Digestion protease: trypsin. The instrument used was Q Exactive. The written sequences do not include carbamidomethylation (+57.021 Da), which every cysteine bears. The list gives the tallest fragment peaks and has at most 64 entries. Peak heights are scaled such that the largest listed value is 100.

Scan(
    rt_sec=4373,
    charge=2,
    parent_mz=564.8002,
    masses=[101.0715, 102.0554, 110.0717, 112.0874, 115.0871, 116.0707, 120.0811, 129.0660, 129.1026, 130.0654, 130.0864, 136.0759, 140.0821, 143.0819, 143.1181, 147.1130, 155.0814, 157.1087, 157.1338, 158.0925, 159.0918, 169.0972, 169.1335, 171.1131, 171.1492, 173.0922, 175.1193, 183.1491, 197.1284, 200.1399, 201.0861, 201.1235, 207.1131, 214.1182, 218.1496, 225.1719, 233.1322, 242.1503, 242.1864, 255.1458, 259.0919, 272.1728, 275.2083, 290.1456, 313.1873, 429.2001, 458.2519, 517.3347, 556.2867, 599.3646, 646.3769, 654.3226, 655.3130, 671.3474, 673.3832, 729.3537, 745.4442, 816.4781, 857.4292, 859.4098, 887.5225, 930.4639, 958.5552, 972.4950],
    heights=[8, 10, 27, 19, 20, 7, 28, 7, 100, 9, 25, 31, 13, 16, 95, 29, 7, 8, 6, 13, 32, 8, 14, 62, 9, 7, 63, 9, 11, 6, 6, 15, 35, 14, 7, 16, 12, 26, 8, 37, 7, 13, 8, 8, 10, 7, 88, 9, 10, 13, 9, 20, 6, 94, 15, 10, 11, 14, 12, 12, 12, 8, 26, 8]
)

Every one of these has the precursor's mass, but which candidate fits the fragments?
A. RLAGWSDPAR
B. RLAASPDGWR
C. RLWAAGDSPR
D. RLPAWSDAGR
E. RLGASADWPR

The answer is RLGASADWPR, option E.

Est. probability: 99%
Peak annotations: {"175.1193": "y(1)", "272.1728": "y(2)", "458.2519": "y(3)", "859.4098": "y(8)", "972.4950": "y(9)", "671.3474": "b(7)", "857.4292": "b(8)", "157.1087": "y(1)-H2O", "158.0925": "y(1)-NH3", "255.1458": "y(2)-NH3", "654.3226": "b(7)-NH3", "556.2867": "precursor-NH3²⁺", "112.0874": "imm(R-NH3)", "159.0918": "imm(W)"}
Probably co-isolated: AVAAAVEELKK (2+), giving y(1) 147.1130, b(2) 171.1131, b(3) 242.1503, y(2) 275.2083, b(4) 313.1873, y(4) 517.3347, y(5) 646.3769, y(6) 745.4442, y(8) 887.5225, y(9) 958.5552